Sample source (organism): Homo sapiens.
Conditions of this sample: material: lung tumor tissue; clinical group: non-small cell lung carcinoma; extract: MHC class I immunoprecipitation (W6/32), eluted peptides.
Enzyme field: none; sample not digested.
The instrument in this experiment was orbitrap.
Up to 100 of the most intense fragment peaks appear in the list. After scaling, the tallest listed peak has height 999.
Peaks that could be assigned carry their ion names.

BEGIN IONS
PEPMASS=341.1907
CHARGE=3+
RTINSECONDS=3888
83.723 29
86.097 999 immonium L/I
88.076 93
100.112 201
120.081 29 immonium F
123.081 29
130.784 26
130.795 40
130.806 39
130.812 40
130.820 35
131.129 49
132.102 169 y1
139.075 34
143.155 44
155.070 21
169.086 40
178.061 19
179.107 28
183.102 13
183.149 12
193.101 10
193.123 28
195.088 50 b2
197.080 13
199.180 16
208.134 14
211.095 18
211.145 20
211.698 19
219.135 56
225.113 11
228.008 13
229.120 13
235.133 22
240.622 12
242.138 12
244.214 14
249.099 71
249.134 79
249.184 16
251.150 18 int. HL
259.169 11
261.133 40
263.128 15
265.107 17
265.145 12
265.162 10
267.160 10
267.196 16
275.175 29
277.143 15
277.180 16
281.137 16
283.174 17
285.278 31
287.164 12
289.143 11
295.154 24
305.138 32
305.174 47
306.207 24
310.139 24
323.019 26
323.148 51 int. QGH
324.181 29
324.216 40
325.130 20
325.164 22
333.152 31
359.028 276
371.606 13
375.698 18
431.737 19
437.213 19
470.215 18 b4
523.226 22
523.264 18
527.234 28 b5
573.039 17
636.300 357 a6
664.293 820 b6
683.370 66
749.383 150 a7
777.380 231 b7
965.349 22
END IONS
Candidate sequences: {"GHFQGHLLL": 0.99}
Modifications: none
Calculated mass: 1020.5505 Da
Mass error: -0.2 ppm
Explained intensity: 55%
Protein: MAX gene-associated protein (MGA, Q8IWI9)
Species: Homo sapiens
Neutral mass: 1020.550 Da
Order not shown by the fragments: G1-H2, F3-Q4